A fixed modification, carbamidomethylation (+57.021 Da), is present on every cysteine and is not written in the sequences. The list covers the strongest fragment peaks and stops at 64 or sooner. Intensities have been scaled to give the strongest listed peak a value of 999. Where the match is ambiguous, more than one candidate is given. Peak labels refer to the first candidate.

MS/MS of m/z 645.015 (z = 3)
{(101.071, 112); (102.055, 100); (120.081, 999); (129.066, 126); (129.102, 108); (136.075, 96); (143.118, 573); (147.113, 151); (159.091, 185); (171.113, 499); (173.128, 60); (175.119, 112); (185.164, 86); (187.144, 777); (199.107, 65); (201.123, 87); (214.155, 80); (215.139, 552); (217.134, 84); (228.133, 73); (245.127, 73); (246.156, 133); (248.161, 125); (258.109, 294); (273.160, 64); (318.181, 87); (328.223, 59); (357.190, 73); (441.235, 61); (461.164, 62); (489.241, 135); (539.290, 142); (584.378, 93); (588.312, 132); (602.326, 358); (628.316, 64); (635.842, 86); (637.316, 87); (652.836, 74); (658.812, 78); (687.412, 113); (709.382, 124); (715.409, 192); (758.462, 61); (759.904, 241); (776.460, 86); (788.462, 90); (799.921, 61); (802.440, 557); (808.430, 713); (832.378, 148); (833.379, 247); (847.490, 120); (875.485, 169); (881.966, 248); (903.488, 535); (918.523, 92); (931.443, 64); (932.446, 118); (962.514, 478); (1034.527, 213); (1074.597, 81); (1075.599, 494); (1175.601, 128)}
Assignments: 147.113 [y1]; 248.161 [y2]; 847.490 [y8]; 918.523 [y9]; 588.312 [y11 2+]; 652.836 [y12 2+]; 709.382 [y13 2+]; 759.904 [y14 2+]; 808.430 [y15 2+]; 539.290 [y15 3+]; 881.966 [y16 2+]; 171.113 [b2]; 318.181 [b3]; 129.102 [y1-H2O]; 799.921 [y15-NH3 2+]; 143.118 [a2]; 441.235 [PTLE internal]; 101.071 [Q immonium]; 102.055 [E immonium]; 120.081 [F immonium]
Match: AVFPTLEEQAAGKETITK
ID confidence: confident
Modifications: none; Chemical formula: C86H141N21O29; Monoisotopic mass: 1932.0204 Da; Explained intensity: 38%; Backbone bonds with an ion: 10 of 17; Stretches of unproven order: A1-V2, E8-Q9, A11-I16
Looks chimeric with: TIISSTGGIALEK (2+), giving 215.139 [b2]; 328.223 [b3]; 875.485 [y9]; 962.514 [y10]; 1075.599 [y11]

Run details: The digest was prepared with trypsin. Instrument: Orbitrap Exploris 480 (fragmentation by HCD).